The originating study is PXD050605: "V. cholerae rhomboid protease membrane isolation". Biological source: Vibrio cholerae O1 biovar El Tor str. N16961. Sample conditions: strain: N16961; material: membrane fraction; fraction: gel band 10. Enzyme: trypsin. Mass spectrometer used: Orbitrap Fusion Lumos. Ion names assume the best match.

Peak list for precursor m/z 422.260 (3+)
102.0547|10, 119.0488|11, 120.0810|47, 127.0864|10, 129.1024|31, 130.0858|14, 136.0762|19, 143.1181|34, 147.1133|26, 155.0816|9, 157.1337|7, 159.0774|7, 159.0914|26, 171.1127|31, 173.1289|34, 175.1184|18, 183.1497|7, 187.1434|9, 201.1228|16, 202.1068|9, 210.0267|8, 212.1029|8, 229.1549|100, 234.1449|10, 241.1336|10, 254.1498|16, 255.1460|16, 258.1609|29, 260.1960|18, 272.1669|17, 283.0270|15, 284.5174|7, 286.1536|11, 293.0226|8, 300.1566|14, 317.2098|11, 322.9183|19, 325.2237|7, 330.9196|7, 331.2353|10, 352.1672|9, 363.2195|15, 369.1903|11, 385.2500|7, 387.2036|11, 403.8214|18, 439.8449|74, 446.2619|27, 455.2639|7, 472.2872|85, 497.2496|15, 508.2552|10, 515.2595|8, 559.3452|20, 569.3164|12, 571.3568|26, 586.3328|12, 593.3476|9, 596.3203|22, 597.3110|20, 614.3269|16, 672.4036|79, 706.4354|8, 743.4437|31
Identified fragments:
147.11: y1
260.20: y2
331.24: y3
446.26: y4
559.35: y5
593.35: b5
706.44: b6
129.10: y1-H2O
130.09: y1-NH3
120.08: Imm-F
Proposed peptide: LKFGFLLDALK, 90%
Theoretical neutral mass: 1263.7591 Da
Intensity explained: 17%
Bonds covered: 6 of 10
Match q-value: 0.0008
Protein: Aspartate--tRNA ligase (aspS, Q9KSU0)
Location: 512-522
Taxon: Vibrio cholerae